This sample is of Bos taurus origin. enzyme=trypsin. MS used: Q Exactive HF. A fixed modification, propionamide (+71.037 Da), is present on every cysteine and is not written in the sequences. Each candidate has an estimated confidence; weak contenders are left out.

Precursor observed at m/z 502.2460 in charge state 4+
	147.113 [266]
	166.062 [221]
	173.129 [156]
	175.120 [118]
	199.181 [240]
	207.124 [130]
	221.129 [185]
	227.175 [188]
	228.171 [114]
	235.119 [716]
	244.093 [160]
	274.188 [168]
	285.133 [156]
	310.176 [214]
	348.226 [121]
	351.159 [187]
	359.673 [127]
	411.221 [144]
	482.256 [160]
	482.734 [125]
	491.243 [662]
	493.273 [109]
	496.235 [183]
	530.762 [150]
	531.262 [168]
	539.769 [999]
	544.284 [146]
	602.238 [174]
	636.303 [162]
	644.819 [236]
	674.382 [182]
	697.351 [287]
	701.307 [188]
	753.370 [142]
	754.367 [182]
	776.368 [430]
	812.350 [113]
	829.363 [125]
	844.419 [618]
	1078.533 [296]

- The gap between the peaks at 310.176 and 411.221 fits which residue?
  Observed difference: 101.045. Matching residue: threonine (T). Residue mass: 101.048.

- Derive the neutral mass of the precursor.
  2004.955 Da, obtained as 4 × (m/z − 1.00728).

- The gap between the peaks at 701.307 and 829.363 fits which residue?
  The interval measures 128.056 and matches glutamine (Q), residue mass 128.059.

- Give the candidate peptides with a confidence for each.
  VKDENDQVPHFSQATYK 99%

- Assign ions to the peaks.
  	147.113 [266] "y1"
	166.062 [221] "none"
	173.129 [156] "none"
	175.120 [118] "none"
	199.181 [240] "none"
	207.124 [130] "int. PH-CO"
	221.129 [185] "none"
	227.175 [188] "none"
	228.171 [114] "b2"
	235.119 [716] "int. PH"
	244.093 [160] "int. EN"
	274.188 [168] "none"
	285.133 [156] "b5-NH3 2+"
	310.176 [214] "y2"
	348.226 [121] "none"
	351.159 [187] "b6 2+"
	359.673 [127] "none"
	411.221 [144] "y3"
	482.256 [160] "y4"
	482.734 [125] "y8-NH3 2+"
	491.243 [662] "y8 2+"
	493.273 [109] "none"
	496.235 [183] "none"
	530.762 [150] "y9-H2O 2+"
	531.262 [168] "y9-NH3 2+"
	539.769 [999] "y9 2+"
	544.284 [146] "none"
	602.238 [174] "none"
	636.303 [162] "y16 3+"
	644.819 [236] "y11-NH3 2+"
	674.382 [182] "none"
	697.351 [287] "y6"
	701.307 [188] "b6"
	753.370 [142] "none"
	754.367 [182] "none"
	776.368 [430] "none"
	812.350 [113] "b7-NH3"
	829.363 [125] "b7"
	844.419 [618] "y7"
	1078.533 [296] "y9"

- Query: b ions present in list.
  b2, b6 and b7.

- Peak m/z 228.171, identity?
  The annotation at m/z 228.171 is b2, which stands for the first 2 residues (VK), charge 1+.

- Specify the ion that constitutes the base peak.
  m/z 539.769 represents y9 2+, namely the last 9 residues (PHFSQATYK), charge 2+.

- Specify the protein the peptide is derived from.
  Cadherin-16 (CDH16, Q5E9G7), residues 116 to 132.